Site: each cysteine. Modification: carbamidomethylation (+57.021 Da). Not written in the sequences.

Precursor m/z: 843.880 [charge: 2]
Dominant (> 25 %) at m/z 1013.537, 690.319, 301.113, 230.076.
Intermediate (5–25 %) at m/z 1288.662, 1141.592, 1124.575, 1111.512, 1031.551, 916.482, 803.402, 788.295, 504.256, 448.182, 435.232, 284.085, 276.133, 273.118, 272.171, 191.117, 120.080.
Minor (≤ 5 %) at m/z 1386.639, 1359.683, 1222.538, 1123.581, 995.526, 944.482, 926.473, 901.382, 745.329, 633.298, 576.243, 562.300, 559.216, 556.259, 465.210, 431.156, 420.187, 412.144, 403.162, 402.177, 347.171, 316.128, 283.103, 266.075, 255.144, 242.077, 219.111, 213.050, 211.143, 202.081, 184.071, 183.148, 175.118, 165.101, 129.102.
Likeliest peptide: NDAFQPLLGES[Phospho]YPR
How sure: 0.99
PTMs: phosphorylation on S11 | Calculated mass: 1685.7451 Da | Backbone bonds with an ion: 9 of 13 | Observed mass: 1685.745 Da
Annotated peaks: 1013.537 [y9-98] | 301.113 [b3] | 230.076 [b2] | 690.319 [y6-98] | 1111.512 [y9] | 272.171 [y2] | 803.402 [y7-98] | 120.080 [F immonium] | 448.182 [b4] | 1141.592 [y10-98] | 1288.662 [y11-98] | 504.256 [y4-98] | 435.232 [y3] | 788.295 [y6] | 284.085 [b3-17] | 276.133 [internal FQ] | 273.118 [a3] | 916.482 [y8-98] | 191.117 [internal AF-28] | 901.382 [y7] | 283.103 [b3-18] | 219.111 [internal AF] | 1222.538 [y10-17] | 213.050 [b2-17] | 633.298 [y5-98] | 175.118 [y1] | 420.187 [a4] | 202.081 [a2] | 576.243 [b5] | 255.144 [y2-17] | 431.156 [b4-17] | 211.143 [internal PL] | 347.171 [internal AFQ] | 183.148 [internal PL-28] | 1386.639 [y11] | 556.259 [y9^2] | 559.216 [b5-17]

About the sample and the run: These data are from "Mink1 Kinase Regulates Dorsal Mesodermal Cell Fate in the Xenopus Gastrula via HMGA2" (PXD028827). The sample is from Xenopus tropicalis. Embryos lysed in RIPA buffer with protease and phosphatase inhibitors, soluble fraction kept, Bradford quantification; peptides split into enriched and flow-through fractions; LC-MS/MS on Orbitrap. Analysis was carried out on LTQ Orbitrap Elite.